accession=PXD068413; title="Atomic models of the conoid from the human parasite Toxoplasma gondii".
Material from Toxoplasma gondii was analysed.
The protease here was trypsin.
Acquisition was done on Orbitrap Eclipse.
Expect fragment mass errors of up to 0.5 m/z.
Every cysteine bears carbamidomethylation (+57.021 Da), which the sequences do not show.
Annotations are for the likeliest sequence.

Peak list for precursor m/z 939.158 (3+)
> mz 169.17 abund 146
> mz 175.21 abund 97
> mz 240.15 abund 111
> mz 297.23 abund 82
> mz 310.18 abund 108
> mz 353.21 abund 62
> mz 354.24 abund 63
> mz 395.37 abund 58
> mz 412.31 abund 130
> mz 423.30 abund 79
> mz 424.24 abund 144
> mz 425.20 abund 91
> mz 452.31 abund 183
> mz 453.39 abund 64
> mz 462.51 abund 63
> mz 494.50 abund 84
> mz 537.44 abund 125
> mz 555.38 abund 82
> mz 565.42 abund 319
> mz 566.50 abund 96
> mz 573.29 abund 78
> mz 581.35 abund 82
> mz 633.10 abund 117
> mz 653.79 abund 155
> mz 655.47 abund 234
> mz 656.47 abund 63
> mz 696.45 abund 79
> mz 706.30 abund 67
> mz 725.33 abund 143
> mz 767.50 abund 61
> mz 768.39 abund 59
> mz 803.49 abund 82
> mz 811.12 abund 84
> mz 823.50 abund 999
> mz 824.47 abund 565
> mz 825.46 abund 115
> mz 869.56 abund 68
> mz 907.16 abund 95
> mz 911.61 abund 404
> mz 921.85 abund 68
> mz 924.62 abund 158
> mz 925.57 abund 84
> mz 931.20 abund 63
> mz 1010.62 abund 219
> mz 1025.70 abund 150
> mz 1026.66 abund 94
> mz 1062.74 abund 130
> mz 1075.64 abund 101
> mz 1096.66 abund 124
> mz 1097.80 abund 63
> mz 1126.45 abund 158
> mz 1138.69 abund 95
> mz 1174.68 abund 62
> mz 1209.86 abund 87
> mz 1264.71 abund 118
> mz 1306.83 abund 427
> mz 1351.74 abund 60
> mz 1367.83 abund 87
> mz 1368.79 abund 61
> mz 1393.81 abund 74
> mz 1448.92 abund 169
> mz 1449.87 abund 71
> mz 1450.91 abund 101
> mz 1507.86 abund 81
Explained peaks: 175.21 y1, 240.15 b3, 412.31 y8²⁺, 452.31 b5, 537.44 a6, 565.42 b6, 566.50 b6+i, 633.10 y13²⁺, 655.47 y6, 656.47 y6+i, 725.33 y15²⁺, 767.50 b17-H2O²⁺, 823.50 y8, 824.47 y8+i, 924.62 y9, 925.57 y9+i, 1025.70 y10, 1026.66 y10+i, 1096.66 y11, 1097.80 y11+i, 1126.45 y24²⁺, 1264.71 y13, 1351.74 y14, 1367.83 b15, 1368.79 b15+i, 1448.92 y15, 1449.87 y15+i
Call: AAPVLLPTGNSTSSAPSPAATTPAPSQAPR
How sure: fairly confident
Modifications: none; Molecular formula: C121H199N35O42; Calculated mass: 2814.4512 Da; Share of listed intensity explained: 54%; Cleavages seen: 12 of 29; Protein: General transcription factor TFIIB (TFIIB, A0A125YL74); Location: 69-98; Taxon: Toxoplasma gondii; Residues whose order the peaks leave open: A1-P3, V4-L5, P7-A15, P18-A19, P23-A24, P25-P29